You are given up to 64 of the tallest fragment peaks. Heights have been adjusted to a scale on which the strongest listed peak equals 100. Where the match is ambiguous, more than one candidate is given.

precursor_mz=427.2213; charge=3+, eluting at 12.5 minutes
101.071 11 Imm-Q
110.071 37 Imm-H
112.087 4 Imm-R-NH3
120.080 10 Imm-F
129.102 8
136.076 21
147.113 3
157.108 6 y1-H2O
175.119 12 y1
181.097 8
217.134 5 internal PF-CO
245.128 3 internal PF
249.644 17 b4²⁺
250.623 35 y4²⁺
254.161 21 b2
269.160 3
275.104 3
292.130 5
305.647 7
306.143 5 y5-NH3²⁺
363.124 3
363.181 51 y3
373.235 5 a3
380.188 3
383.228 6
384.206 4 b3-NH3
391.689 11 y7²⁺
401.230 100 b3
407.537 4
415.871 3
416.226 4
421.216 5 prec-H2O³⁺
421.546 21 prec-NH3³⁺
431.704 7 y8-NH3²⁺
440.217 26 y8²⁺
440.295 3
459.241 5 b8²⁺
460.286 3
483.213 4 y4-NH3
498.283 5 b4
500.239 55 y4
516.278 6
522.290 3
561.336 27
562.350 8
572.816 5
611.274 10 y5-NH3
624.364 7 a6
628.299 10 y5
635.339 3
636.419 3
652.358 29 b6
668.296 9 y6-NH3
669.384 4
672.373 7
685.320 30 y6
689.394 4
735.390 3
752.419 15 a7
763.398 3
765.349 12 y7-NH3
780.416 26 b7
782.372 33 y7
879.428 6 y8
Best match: RPFPPGQHGMR
Confidence in the match: 99%
Mods: none; Intensity explained: 80%; Backbone bonds with an ion: 8 of 10; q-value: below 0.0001; Organism: Akkermansia muciniphila; Neutral mass: 1278.642 Da; Residues whose order the peaks leave open: R1-P2, G9-M10

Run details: Sample species: Akkermansia muciniphila ATCC BAA-835. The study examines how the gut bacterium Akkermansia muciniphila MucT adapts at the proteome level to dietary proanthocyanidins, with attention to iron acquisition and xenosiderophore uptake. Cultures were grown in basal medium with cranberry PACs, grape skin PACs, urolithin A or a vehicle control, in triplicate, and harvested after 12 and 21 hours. Sample conditions: strain: MucT (ATCC BAA-835); material: cells; medium: basal medium; treatment: vehicle control; time: 12 h. Enzyme used for proteolysis: trypsin. Instrument: Orbitrap Exploris 480 (fragmentation by HCD).